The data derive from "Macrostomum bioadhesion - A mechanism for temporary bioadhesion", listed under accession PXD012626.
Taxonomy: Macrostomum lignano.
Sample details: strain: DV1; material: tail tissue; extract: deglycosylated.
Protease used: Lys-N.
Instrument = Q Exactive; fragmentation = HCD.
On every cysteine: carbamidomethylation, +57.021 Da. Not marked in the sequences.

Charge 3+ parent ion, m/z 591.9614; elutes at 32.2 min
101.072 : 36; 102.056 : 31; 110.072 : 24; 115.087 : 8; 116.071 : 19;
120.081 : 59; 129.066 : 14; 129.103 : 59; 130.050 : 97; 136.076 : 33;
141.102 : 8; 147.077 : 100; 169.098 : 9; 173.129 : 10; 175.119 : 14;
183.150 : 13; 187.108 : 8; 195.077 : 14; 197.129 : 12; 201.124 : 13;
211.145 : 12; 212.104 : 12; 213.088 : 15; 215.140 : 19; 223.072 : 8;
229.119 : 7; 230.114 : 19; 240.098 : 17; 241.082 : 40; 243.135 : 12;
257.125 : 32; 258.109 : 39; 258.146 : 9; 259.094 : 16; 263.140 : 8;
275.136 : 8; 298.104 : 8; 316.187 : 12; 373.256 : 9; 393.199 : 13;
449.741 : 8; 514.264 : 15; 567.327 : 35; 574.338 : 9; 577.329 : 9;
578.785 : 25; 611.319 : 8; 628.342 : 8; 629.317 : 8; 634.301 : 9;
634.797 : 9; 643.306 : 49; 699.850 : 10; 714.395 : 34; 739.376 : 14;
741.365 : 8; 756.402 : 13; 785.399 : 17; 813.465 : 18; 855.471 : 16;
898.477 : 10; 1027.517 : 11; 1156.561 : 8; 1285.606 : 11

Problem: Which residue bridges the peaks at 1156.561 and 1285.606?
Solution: Delta = 129.045; match: glutamate (E) (residue mass 129.043).

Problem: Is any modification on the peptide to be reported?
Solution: No modifications to list.

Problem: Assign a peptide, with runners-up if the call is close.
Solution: KREQQDLEEELTQQ
Match confidence: 0.99
Next best: nothing close

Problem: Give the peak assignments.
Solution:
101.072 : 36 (imm Q); 102.056 : 31 (imm E); 110.072 : 24 (unknown); 115.087 : 8 (unknown); 116.071 : 19 (unknown);
120.081 : 59 (unknown); 129.066 : 14 (y1-H2O); 129.103 : 59 (unknown); 130.050 : 97 (y1-NH3); 136.076 : 33 (unknown);
141.102 : 8 (unknown); 147.077 : 100 (y1); 169.098 : 9 (unknown); 173.129 : 10 (unknown); 175.119 : 14 (unknown);
183.150 : 13 (unknown); 187.108 : 8 (unknown); 195.077 : 14 (unknown); 197.129 : 12 (unknown); 201.124 : 13 (unknown);
211.145 : 12 (unknown); 212.104 : 12 (unknown); 213.088 : 15 (unknown); 215.140 : 19 (unknown); 223.072 : 8 (unknown);
229.119 : 7 (unknown); 230.114 : 19 (unknown); 240.098 : 17 (unknown); 241.082 : 40 (unknown); 243.135 : 12 (unknown);
257.125 : 32 (y2-H2O); 258.109 : 39 (y2-NH3); 258.146 : 9 (unknown); 259.094 : 16 (unknown); 263.140 : 8 (b4-NH3(2+));
275.136 : 8 (y2); 298.104 : 8 (unknown); 316.187 : 12 (unknown); 373.256 : 9 (unknown); 393.199 : 13 (b6(2+));
449.741 : 8 (b7(2+)); 514.264 : 15 (b8(2+)); 567.327 : 35 (unknown); 574.338 : 9 (unknown); 577.329 : 9 (unknown);
578.785 : 25 (b9(2+)); 611.319 : 8 (unknown); 628.342 : 8 (unknown); 629.317 : 8 (unknown); 634.301 : 9 (b10-H2O(2+));
634.797 : 9 (b10-NH3(2+)); 643.306 : 49 (b10(2+)); 699.850 : 10 (b11(2+)); 714.395 : 34 (unknown); 739.376 : 14 (unknown);
741.365 : 8 (b12-H2O(2+)); 756.402 : 13 (unknown); 785.399 : 17 (b6); 813.465 : 18 (unknown); 855.471 : 16 (unknown);
898.477 : 10 (b7); 1027.517 : 11 (b8); 1156.561 : 8 (b9); 1285.606 : 11 (b10)

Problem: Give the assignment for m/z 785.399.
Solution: The ion b6 gives the peak at m/z 785.399; it corresponds to the first 6 residues (KREQQD), charge 1+.

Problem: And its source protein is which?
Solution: Paramyosin (A0A1I8I3Y4), residues 2507 to 2520 (other genes whose proteins hold it: 3).

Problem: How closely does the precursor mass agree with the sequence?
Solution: By calculation the m/z is 591.9586, which means an error of +4.7 ppm.

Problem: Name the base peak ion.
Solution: The peak at m/z 147.077 is the ion y1, which here means the last residue (Q), charge 1+.